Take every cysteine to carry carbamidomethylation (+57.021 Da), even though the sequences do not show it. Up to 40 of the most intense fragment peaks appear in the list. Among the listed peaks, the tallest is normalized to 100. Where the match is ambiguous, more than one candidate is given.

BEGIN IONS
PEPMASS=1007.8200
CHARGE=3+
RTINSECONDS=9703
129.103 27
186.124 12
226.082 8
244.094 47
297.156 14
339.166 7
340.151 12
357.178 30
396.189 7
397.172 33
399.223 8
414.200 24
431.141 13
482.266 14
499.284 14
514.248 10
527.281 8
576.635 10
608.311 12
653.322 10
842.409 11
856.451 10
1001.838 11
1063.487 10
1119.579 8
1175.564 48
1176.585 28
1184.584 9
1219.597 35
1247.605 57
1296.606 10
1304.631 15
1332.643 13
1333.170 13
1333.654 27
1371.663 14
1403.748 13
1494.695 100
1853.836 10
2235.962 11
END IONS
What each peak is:
- 608.311: y6+
- 842.409: y8+
- 1494.695: y14+
- 1853.836: y18+
- 1175.564: y23++
- 1247.605: y25++
- 1332.643: y27++
- 244.094: b2+
- 357.178: b3+
- 414.200: b4+
- 527.281: b5+
- 226.082: b2-H2O+
- 339.166: b3-H2O+
- 340.151: b3-NH3+
- 396.189: b4-H2O+
- 397.172: b4-NH3+
- 653.322: b7-H2O+
- 1371.663: b28-NH3++
- 186.124: GK internal
- 297.156: PAQ internal
- 399.223: DLGL internal
Ranked matches:
1. QDLGLGSPAQLSSSGKPGTAYYSFSATSSR at M+1 (0.85)
Modifications: none
Elemental formula: C130H202N36O47
Explained intensity: 63%
Cleavages seen: 9 of 29
Taxon: Homo sapiens
Order taken from the database: Q1-D2, G6-S7, P8-S12, S13-K16, P17-Y22, S23-F24, S25-R30

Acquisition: The sample under study is from Homo sapiens. Experimental condition: strain: HEK293T; material: cells; method: Q Exactive, data-dependent MS/MS. Peptides were produced with trypsin as the protease. Fragmentation was carried out by HCD.